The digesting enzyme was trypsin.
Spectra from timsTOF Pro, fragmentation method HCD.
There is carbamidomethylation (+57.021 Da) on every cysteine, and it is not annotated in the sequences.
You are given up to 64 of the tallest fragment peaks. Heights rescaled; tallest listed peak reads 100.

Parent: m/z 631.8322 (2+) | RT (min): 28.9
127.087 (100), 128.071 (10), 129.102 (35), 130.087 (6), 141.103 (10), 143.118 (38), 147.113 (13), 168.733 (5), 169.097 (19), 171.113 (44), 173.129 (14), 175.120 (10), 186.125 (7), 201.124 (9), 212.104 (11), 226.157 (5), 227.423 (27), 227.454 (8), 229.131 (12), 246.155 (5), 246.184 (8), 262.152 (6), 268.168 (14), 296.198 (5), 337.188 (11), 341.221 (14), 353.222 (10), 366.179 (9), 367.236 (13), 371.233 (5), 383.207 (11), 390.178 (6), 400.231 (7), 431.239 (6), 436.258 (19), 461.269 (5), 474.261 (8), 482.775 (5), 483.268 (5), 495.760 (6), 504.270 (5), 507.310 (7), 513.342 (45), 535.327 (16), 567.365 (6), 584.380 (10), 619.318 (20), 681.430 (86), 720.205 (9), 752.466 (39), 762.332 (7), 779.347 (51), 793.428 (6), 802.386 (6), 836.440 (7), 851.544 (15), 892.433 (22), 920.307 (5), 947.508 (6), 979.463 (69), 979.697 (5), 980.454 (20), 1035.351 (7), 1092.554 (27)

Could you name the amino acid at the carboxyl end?
Residue: arginine (R).

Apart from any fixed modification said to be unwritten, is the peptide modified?
The answer is no.

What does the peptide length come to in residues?
Residue count: 11.

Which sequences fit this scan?
AVLSLCQQTSR
How sure: secure

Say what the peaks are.
979.463 [y8], 779.347 [y6], 171.113 [b2], 143.118 [a2], 1092.554 [y9], 892.433 [y7], 619.318 [y5], 175.120 [y1], 353.222 [b4-H2O], 762.332 [y6-NH3], 390.178 [y6^2], 262.152 [y2], 371.233 [b4]

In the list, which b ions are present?
b2 and b4.